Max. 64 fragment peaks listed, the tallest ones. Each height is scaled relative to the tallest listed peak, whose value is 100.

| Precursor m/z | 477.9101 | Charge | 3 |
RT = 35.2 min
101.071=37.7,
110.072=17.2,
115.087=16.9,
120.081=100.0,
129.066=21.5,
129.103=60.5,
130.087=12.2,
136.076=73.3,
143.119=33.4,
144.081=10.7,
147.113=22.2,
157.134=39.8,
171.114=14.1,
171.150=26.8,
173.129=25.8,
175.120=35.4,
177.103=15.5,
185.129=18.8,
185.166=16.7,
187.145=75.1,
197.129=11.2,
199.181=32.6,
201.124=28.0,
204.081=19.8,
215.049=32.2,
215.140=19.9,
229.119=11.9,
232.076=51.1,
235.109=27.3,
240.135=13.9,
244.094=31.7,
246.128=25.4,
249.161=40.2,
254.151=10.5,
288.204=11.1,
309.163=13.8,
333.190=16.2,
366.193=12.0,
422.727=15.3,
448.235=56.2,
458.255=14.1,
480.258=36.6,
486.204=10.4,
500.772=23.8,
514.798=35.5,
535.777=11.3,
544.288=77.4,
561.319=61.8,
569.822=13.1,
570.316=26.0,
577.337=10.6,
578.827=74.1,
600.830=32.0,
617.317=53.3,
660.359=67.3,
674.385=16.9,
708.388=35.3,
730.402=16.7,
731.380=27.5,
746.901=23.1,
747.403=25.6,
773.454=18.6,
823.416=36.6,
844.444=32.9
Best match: AC(+57.02)LSGVNLHFTGR [confident]
Molecular formula: C61H98N20O18S
Calculated mass: 1430.7089 Da
Precursor error: -0.3 ppm
Matched intensity: 29%
Bond coverage: 9 of 12
Fragment assignments: Imm-H = 110.072 | Imm-F = 120.081 | y1+ = 175.120 | a2+ = 204.081 | b2+ = 232.076 | y5++ = 309.163 | y3+ = 333.190 | y7++ = 422.727 | y4+ = 480.258 | y9++ = 500.772 | y10-NH3++ = 535.777 | y10++ = 544.288 | y11++ = 600.830 | y5+ = 617.317 | y6+ = 730.402 | y7+ = 844.444

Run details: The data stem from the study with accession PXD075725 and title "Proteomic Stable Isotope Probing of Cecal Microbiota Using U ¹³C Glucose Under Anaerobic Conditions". The protease here was trypsin. Spectra from Orbitrap Fusion Lumos, fragmentation method HCD.